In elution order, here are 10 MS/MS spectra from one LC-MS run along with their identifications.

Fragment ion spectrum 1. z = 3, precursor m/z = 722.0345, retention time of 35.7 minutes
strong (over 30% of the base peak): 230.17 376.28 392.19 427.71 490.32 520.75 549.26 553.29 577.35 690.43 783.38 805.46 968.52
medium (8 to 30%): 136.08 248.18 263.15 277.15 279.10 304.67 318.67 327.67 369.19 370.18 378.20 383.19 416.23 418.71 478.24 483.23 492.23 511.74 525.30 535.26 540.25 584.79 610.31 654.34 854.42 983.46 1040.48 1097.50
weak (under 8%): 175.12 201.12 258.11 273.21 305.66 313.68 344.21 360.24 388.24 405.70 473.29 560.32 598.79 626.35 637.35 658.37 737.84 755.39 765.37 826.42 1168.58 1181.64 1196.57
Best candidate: (tmt)-GEHTEAEGGVYDISNK(tmt)
ID confidence: confident
Elemental formula: C87[13C]8H148N22[15N]2O33; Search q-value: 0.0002
Annotated peaks: 577.35: y3+, 230.17: intact tag, 549.26: b9++, 392.19: b5++, 427.71: b6++, 520.75: b8++, 805.46: y5+, 690.43: y4+, 553.29: b3+, 376.28: y1+, 968.52: y6+, 490.32: y2+, 783.38: b5+, 383.19: b5-H2O++, 327.67: b4++, 416.23: b2+, 1097.50: b9+, 492.23: b7++, 318.67: b4-H2O++, 136.08: imm Y, 418.71: b6-H2O++, 277.15: b3++, 540.25: b9-H2O++, 854.42: b6+, 983.46: b7+, 525.30: a3+, 654.34: b4+, 511.74: b8-H2O++, 483.23: b7-H2O++, 1040.48: b8+, 279.10: int(YD), 755.39: a5+, 1181.64: y9+, 1196.57: b10+, 201.12: int(IS), 388.24: a2+, 473.29: y2-NH3+, 1168.58: a10+, 598.79: b10++, 626.35: a4+, 737.84: b12++, 560.32: y3-NH3+, 258.11: int(AEG), 826.42: a6+, 765.37: b5-H2O+

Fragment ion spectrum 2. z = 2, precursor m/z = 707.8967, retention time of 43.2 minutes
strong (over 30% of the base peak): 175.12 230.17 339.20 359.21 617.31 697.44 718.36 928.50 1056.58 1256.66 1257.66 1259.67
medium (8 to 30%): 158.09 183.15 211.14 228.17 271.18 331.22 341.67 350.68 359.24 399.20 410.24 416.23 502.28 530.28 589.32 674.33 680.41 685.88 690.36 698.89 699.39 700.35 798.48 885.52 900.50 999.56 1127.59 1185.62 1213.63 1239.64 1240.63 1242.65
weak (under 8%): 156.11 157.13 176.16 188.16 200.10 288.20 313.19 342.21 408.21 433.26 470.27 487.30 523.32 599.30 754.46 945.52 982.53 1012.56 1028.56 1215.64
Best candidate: (tmt)-EGNSTPLQALR
ID confidence: confident
Elemental formula: C57[13C]4H104N17[15N]O20; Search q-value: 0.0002
Annotated peaks: 718.36: b5+, 175.12: y1+, 230.17: intact tag, 1056.58: y10+, 697.44: y6+, 339.20: int(PLQ), 928.50: b7+, 359.21: b1+, 617.31: b4+, 700.35: b5-H2O+, 331.22: a1+, 690.36: a5+, 530.28: b3+, 699.39: p-NH3++, 1127.59: b9+, 410.24: int(PLQA), 885.52: y8+, 680.41: y6-NH3+, 271.18: y2-NH3+, 900.50: a7+, 589.32: a4+, 698.89: p-H2O++, 158.09: y1-NH3+, 416.23: b2+, 798.48: y7+, 183.15: int(PL-CO), 211.14: int(PL), 359.24: y3+, 999.56: y9+, 502.28: a3+, 288.20: y2+, 487.30: y4+, 599.30: b4-H2O+, 342.21: y3-NH3+, 523.32: int(PLQAL), 470.27: y4-NH3+, 313.19: int(LQA), 982.53: y9-NH3+, 200.10: int(QA)

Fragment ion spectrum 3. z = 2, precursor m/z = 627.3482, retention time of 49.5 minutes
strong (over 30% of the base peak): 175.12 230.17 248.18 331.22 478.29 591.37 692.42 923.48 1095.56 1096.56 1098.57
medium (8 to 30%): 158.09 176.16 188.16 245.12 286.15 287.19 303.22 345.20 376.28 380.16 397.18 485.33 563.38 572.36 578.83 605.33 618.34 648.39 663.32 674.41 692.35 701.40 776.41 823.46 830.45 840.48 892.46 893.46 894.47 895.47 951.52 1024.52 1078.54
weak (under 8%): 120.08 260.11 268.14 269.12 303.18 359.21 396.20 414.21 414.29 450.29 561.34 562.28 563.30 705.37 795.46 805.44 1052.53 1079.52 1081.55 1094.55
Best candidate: (tmt)-TFLTMQQR
ID confidence: confident
Elemental formula: C52[13C]4H93N14[15N]O15S; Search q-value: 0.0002
Annotated peaks: 230.17: intact tag, 175.12: y1+, 692.42: b4+, 591.37: b3+, 923.48: y7+, 478.29: b2+, 331.22: b1+, 823.46: b5+, 674.41: b4-H2O+, 776.41: y6+, 158.09: y1-NH3+, 951.52: b6+, 663.32: y5+, 618.34: p-H2O++, 303.22: a1+, 286.15: y2-NH3+, 563.38: a3+, 450.29: a2+, 562.28: y4+, 795.46: a5+, 303.18: y2+, 120.08: imm F, 260.11: int(MQ), 414.21: y3-NH3+

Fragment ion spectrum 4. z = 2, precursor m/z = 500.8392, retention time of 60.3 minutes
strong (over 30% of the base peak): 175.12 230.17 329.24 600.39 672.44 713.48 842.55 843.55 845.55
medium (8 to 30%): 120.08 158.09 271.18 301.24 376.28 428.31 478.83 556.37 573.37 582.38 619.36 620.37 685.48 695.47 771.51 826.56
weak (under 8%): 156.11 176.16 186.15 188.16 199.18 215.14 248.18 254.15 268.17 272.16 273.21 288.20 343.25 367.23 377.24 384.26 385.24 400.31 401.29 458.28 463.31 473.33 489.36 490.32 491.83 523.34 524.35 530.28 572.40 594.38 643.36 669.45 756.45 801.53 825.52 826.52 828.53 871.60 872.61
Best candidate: (tmt)-VVATLIR
ID confidence: probable
Elemental formula: C43[13C]4H86N11[15N]O11; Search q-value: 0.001
Annotated peaks: 600.39: b4+, 175.12: y1+, 230.17: intact tag, 713.48: b5+, 672.44: y6+, 329.24: b1+, 582.38: b4-H2O+, 695.47: b5-H2O+, 301.24: a1+, 428.31: b2+, 271.18: y2-NH3+, 573.37: y5+, 158.09: y1-NH3+, 685.48: a5+, 826.56: b6+, 288.20: y2+, 384.26: y3-NH3+, 491.83: p-H2O++, 572.40: a4+, 272.16: int(VAT), 254.15: int(VAT-H2O), 401.29: y3+, 400.31: a2+, 385.24: int(VATL), 215.14: int(TL)

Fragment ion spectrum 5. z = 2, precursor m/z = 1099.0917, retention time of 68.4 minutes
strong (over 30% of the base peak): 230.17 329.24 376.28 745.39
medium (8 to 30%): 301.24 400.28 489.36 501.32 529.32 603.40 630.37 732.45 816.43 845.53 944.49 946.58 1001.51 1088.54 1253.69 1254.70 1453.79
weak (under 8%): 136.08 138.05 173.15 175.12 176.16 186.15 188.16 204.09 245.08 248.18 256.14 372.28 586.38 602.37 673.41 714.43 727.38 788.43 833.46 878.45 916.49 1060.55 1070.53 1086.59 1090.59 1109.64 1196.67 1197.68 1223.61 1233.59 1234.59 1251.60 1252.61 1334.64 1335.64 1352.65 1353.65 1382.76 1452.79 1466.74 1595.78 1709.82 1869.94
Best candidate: (tmt)-VAETDAQGSYTLENLK(tmt)
ID confidence: confident
Elemental formula: C90[13C]8H159N21[15N]2O33; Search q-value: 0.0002
Annotated peaks: 230.17: intact tag, 745.39: b5+, 376.28: y1+, 329.24: b1+, 301.24: a1+, 529.32: b3+, 603.40: y3+, 400.28: b2+, 489.36: y2+, 732.45: y4+, 944.49: b7+, 816.43: b6+, 946.58: y6+, 845.53: y5+, 630.37: b4+, 1254.70: y9+ isotope, 1453.79: y11+ isotope, 1088.54: b9+, 1253.69: y9+, 501.32: a3+, 1001.51: b8+, 1452.79: y11+, 1353.65: b11+ isotope, 1109.64: y7+, 1252.61: b10+ isotope, 916.49: a7+, 1070.53: b9-H2O+, 372.28: a2+, 1352.65: b11+, 1251.60: b10+, 1234.59: b10-H2O+ isotope, 1060.55: a9+, 1197.68: y8+ isotope, 1335.64: b11-H2O+ isotope, 602.37: a4+, 1196.67: y8+, 727.38: b5-H2O+, 1233.59: b10-H2O+, 1223.61: a10+, 714.43: y4-H2O+, 586.38: y3-NH3+, 1334.64: b11-H2O+, 788.43: a6+, 136.08: imm Y

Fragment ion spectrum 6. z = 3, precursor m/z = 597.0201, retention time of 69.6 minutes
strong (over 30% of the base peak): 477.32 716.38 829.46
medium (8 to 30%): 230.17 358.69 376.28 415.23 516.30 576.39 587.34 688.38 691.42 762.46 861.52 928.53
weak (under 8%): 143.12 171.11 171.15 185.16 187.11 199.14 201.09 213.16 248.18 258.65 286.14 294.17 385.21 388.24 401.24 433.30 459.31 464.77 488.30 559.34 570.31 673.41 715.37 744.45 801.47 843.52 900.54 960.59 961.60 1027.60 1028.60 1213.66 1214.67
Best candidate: (tmt)-GTQAEIVVADVTK(tmt)
ID confidence: confident
Elemental formula: C73[13C]8H139N17[15N]2O25; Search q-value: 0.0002
Annotated peaks: 716.38: b5+, 477.32: y2+, 829.46: b6+, 376.28: y1+, 691.42: y4+, 762.46: y5+, 928.53: b7+, 576.39: y3+, 587.34: b4+, 230.17: intact tag, 516.30: b3+, 861.52: y6+, 688.38: a5+, 801.47: a6+, 286.14: int(VAD), 171.15: int(VV-CO), 199.14: int(VV), 201.09: int(AE), 559.34: a4+, 388.24: b2+, 171.11: int(VA), 961.60: y7+ isotope, 1028.60: b8+ isotope, 960.59: y7+, 744.45: y5-H2O+, 143.12: int(VA-CO), 1213.66: b10+, 385.21: int(VVAD), 1027.60: b8+, 900.54: a7+, 459.31: y2-H2O+, 673.41: y4-H2O+, 213.16: int(IV), 570.31: b4-NH3+, 488.30: a3+, 185.16: int(IV-CO), 843.52: y6-H2O+

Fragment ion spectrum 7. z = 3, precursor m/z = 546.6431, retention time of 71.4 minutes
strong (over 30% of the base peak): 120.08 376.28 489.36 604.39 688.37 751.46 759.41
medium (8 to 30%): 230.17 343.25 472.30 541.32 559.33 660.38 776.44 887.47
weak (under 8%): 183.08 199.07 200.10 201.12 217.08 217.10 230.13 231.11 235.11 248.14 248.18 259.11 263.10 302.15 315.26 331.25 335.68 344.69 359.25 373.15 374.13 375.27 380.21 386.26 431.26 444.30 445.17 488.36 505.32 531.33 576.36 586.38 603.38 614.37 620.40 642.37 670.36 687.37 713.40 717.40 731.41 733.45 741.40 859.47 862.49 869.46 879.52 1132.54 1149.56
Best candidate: (tmt)-LESEAQFDLK(tmt)
ID confidence: confident
Elemental formula: C68[13C]8H122N14[15N]2O23; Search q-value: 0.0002
Annotated peaks: 688.37: b4+, 376.28: y1+, 489.36: y2+, 604.39: y3+, 759.41: b5+, 120.08: imm F, 751.46: y4+, 887.47: b6+, 559.33: b3+, 472.30: b2+, 660.38: a4+, 230.17: intact tag, 541.32: b3-H2O+, 343.25: b1+, 859.47: a6+, 731.41: a5+, 670.36: b4-H2O+, 200.10: int(AQ), 862.49: y5-NH3+, 263.10: int(FD), 586.38: y3-H2O+, 531.33: a3+, 235.11: int(FD-CO), 315.26: a1+, 1149.56: b8+, 431.26: y5-H2O++, 199.07: int(ES-H2O), 444.30: a2+, 741.40: b5-H2O+, 733.45: y4-H2O+, 217.08: int(ES), 1132.54: b8-NH3+, 879.52: y5+, 869.46: b6-H2O+, 359.25: y1-NH3+

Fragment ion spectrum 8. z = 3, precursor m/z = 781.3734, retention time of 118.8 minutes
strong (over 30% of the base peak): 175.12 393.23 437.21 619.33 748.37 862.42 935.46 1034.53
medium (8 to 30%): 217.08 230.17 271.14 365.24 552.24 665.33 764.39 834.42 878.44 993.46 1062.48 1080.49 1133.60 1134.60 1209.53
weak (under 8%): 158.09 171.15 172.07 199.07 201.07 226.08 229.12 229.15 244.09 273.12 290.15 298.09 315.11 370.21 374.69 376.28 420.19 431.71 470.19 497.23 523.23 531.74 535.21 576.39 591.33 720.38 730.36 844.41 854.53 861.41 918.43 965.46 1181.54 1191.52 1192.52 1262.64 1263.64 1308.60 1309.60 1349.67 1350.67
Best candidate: (tmt)-YPEENMSEVVGNVLDFDR
ID confidence: probable
Elemental formula: C99[13C]4H157N24[15N]O35S; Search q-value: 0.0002
Annotated peaks: 862.42: b5+, 935.46: y8+, 748.37: b4+, 393.23: b1+, 437.21: y3+, 619.33: b3+, 175.12: y1+, 1034.53: y9+, 1209.53: b8+, 665.33: y5+, 230.17: intact tag, 993.46: b6+, 552.24: y4+, 271.14: int(VGN), 878.44: y7+, 217.08: int(SE), 1062.48: b7-H2O+, 1134.60: y10+ isotope, 1133.60: y10+, 834.42: a5+, 1080.49: b7+, 764.39: y6+, 365.24: a1+, 1181.54: a8+, 172.07: int(GN), 199.07: int(SE-H2O), 273.12: y2-NH3+, 965.46: a6+, 720.38: a4+, 861.41: y7-NH3+, 918.43: y8-NH3+, 420.19: y3-NH3+, 1309.60: b9+ isotope, 226.08: int(EN-H2O), 1350.67: y12+ isotope, 844.41: b5-H2O+, 290.15: y2+, 244.09: int(EN), 1349.67: y12+, 535.21: y4-NH3+, 1308.60: b9+, 1263.64: y11+ isotope, 1262.64: y11+, 470.19: int(PEEN), 370.21: int(VVGN), 1192.52: b8-H2O+ isotope, 229.12: int(EV), 591.33: a3+, 158.09: y1-NH3+, 730.36: b4-H2O+, 1191.52: b8-H2O+

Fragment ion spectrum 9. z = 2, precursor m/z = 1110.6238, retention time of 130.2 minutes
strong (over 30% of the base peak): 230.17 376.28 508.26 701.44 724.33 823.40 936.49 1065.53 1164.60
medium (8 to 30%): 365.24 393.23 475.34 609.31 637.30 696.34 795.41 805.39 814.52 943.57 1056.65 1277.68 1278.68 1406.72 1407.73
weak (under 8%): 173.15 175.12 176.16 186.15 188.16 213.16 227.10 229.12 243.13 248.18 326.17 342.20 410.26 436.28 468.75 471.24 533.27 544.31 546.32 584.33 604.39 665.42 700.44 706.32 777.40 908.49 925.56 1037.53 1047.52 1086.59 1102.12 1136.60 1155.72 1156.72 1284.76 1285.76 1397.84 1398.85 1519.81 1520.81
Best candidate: (tmt)-YDESVLEVIELPEVK(tmt)
ID confidence: confident
Elemental formula: C96[13C]8H168N18[15N]2O32; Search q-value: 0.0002
Annotated peaks: 701.44: y4+, 230.17: intact tag, 1065.53: b7+, 376.28: y1+, 823.40: b5+, 724.33: b4+, 508.26: b2+, 1164.60: b8+, 936.49: b6+, 475.34: y2+, 637.30: b3+, 814.52: y5+, 1407.73: b10+ isotope, 795.41: a5+, 1406.72: b10+, 1278.68: b9+ isotope, 1277.68: b9+, 943.57: y6+, 393.23: b1+, 1056.65: y7+, 696.34: a4+, 609.31: a3+, 365.24: a1+, 805.39: b5-H2O+, 243.13: int(LE), 342.20: int(VLE), 1520.81: b11+ isotope, 1037.53: a7+, 227.10: int(PE), 706.32: b4-H2O+, 1156.72: y8+ isotope, 1155.72: y8+, 1519.81: b11+, 908.49: a6+, 604.39: y3+, 326.17: int(PEV), 1285.76: y9+ isotope, 1398.85: y10+ isotope, 1284.76: y9+, 1397.84: y10+, 1136.60: a8+, 471.24: int(EVIE), 925.56: y6-H2O+, 1102.12: p-NH3++, 229.12: int(EV), 213.16: int(VL), 1047.52: b7-H2O+

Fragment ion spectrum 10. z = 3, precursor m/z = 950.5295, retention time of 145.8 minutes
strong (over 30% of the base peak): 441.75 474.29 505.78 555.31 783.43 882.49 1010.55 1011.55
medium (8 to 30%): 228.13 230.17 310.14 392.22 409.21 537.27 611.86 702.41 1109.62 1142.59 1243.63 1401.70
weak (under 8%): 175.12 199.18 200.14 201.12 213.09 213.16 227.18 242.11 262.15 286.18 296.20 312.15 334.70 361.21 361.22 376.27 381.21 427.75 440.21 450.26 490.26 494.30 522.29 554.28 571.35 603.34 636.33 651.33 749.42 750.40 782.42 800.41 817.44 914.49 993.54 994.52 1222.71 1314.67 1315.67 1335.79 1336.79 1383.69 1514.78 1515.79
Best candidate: (tmt)-MLPPDVQVILLSATMPPDVLEVSR
ID confidence: confident
Elemental formula: C125[13C]4H218N29[15N]O37S2; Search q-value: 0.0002
Annotated peaks: 1011.55: y9+, 783.43: b5+, 474.29: b2+, 1010.55: b7+, 882.49: b6+, 702.41: y6+, 1243.63: y11+, 1109.62: b8+, 228.13: int(VQ), 537.27: int(PPDVQ), 1142.59: y10+, 1401.70: y13+, 310.14: int(PPD), 230.17: intact tag, 409.21: int(PPDV), 651.33: int(PPDVLE), 1222.71: b9+, 175.12: y1+, 817.44: y7+, 1315.67: y12+ isotope, 994.52: y9-NH3+, 1314.67: y12+, 914.49: y8+, 361.21: b1+, 1515.79: y14+ isotope, 361.22: y3+, 522.29: int(PPDVL), 227.18: int(IL), 571.35: b3+, 636.33: int(PPDVQV), 1514.78: y14+, 312.15: int(PDV), 603.34: y5+, 1383.69: y13-H2O+, 199.18: int(IL-CO), 1336.79: b10+ isotope, 993.54: b7-NH3+, 490.26: y4+, 262.15: y2+, 213.09: int(PD), 1335.79: b10+, 554.28: int(PDVLE), 213.16: int(VI), 800.41: y7-NH3+, 201.12: int(LS), 200.14: int(VQ-CO), 440.21: int(PDVQ)

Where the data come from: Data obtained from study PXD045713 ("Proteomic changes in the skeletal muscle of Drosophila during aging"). Origin (species): Drosophila melanogaster. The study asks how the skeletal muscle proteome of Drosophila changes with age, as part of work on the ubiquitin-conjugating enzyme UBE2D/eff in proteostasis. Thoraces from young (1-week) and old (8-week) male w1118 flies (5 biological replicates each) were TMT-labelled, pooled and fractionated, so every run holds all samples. Recorded for this sample: run type: fraction series; strain: w1118; material: thorax (skeletal muscle), male; mixed conditions: age 1 week and 8 weeks; fraction: 11. Protease for the digest: trypsin. MS2 spectra: HCD, acquired on Orbitrap Fusion.